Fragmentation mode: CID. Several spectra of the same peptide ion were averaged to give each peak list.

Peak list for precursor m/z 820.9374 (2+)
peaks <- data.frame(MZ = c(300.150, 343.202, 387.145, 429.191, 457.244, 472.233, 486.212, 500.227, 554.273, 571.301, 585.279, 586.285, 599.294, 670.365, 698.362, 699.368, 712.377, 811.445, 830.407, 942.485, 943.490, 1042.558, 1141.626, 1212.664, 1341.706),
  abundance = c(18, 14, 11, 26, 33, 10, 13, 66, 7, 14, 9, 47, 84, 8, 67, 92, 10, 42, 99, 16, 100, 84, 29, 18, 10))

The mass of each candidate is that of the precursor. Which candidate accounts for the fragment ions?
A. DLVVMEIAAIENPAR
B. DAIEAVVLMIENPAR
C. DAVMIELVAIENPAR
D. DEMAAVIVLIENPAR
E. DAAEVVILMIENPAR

It is B, DAIEAVVLMIENPAR.

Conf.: secure
Assigned peaks: 300.150 b3, 343.202 y3, 429.191 b4, 457.244 y4, 472.233 a5, 500.227 b5, 571.301 a6, 586.285 y5, 599.294 b6, 670.365 a7, 698.362 b7, 699.368 y6, 811.445 b8, 830.407 y7, 942.485 b9, 943.490 y8, 1042.558 y9, 1141.626 y10, 1212.664 y11, 1341.706 y12